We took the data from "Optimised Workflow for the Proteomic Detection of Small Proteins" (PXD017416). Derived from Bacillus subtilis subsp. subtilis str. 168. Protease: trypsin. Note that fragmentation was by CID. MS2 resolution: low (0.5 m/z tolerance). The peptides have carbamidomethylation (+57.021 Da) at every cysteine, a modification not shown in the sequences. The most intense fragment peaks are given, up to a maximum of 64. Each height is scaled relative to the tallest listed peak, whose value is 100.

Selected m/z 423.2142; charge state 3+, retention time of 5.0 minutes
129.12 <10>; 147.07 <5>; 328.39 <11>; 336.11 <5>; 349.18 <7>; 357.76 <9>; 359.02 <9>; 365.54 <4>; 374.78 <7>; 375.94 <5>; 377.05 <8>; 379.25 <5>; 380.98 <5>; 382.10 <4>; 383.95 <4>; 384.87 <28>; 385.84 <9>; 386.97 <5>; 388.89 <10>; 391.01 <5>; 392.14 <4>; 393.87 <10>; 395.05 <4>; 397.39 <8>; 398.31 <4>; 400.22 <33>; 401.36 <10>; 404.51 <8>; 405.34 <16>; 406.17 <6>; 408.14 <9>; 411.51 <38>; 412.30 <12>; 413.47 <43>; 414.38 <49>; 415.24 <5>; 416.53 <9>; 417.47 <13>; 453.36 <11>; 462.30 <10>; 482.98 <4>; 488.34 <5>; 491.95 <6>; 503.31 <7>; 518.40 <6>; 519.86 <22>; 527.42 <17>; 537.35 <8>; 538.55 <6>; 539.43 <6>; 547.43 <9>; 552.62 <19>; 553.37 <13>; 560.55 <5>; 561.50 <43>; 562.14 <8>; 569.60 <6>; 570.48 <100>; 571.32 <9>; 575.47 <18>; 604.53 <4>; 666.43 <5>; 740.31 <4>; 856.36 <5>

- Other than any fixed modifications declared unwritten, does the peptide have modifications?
  No, none.

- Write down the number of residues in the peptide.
  It contains 11 residues.

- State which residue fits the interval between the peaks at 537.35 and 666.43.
  The gap comes to 129.08. The residue that fits is glutamate (E), residue mass 129.04.

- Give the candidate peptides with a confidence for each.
  1) KTDEQEHPGVK, 99%

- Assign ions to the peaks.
  y1-H2O: 129.12
y1: 147.07
y7-H2O++: 388.89
y4: 400.22
y4 isotope: 401.36
prec-H2O+++: 417.47
y8-H2O++: 453.36
y8++: 462.30
y9++: 519.86
y5: 537.35
b10++: 561.50
y10++: 570.48
y6: 666.43

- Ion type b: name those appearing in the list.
  b10.

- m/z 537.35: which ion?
  m/z 537.35 is y5: the last 5 residues (HPGVK), charge 1+.